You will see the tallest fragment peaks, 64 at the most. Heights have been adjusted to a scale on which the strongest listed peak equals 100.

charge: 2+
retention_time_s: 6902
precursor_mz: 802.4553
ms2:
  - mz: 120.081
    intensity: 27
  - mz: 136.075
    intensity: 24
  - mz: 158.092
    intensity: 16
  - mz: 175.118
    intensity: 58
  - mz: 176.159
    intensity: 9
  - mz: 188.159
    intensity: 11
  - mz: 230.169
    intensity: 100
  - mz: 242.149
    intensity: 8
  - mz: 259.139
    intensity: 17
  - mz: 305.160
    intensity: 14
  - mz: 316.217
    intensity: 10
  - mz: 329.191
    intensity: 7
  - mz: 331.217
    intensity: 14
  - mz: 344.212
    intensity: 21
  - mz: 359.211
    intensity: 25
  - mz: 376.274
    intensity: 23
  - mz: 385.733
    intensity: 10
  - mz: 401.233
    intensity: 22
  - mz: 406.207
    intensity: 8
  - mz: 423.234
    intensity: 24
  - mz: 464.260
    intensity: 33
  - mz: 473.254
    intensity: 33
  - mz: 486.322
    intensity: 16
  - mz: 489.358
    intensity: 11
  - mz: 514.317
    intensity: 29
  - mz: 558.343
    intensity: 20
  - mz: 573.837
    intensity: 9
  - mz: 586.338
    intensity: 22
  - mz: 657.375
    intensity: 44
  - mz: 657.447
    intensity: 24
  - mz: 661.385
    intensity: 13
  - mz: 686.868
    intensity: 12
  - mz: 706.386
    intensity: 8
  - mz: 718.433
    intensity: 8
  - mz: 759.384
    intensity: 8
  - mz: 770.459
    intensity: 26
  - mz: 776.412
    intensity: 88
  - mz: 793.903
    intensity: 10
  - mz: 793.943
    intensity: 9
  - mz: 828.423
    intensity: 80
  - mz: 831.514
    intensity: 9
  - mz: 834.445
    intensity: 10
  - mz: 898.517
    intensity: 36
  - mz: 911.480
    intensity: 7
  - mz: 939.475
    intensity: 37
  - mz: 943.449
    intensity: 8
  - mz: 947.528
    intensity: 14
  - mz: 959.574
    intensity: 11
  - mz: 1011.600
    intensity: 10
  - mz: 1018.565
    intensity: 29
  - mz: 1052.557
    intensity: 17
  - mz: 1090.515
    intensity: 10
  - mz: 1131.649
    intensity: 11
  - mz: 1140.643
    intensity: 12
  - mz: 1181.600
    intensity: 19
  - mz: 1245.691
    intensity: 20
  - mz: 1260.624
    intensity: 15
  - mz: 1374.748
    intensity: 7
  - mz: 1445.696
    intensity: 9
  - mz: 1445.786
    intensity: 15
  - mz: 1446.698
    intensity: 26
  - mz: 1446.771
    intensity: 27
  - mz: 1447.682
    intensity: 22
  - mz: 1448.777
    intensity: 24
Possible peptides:
1) (tmt)-ENIALQLEAAFR [very strong, 99%]
Formula: C69[13C]4H119N18[15N]O21; Calculated mass: 1602.8932 Da; Matched intensity: 43%; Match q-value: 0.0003; Precursor neutral mass: 1602.896 Da; Residues the ladder does not order: A9-F11
Labelled peaks: {"imm. F": 120.08, "y1-NH3": 158.09, "y1": 175.12, "whole tag": 230.17, "y2-NH3": 305.16, "a1": 331.22, "b1": 359.21, "y4": 464.26, "b2": 473.25, "a3": 558.34, "b3": 586.34, "b4": 657.38, "y6": 706.39, "b5": 770.46, "prec-NH3^2": 793.94, "y7": 834.45, "b6": 898.52, "y8": 947.53, "b7": 1011.60, "y9": 1018.57, "y10": 1131.65, "b8": 1140.64, "y11": 1245.69}
Further peaks fit a co-eluting peptide: (tmt)-NGLFDYLEFTR (2+, m/z 802.42): b2 401.23, y3 423.23, b3 514.32, b4 661.39, b5 776.41, y6 828.42, b6 939.48, y7 943.45, b7 1052.56, y8 1090.52, b8 1181.60, y10 1260.62

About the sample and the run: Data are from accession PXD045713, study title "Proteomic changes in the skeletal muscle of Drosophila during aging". Sample source (organism): Drosophila melanogaster. Sample conditions: run type: fraction series; strain: w1118; material: thorax (skeletal muscle), male; mixed conditions: age 1 week and 8 weeks; fraction: 3. The digest was prepared with trypsin. For these measurements the instrument was Orbitrap Fusion and fragmentation was done by HCD.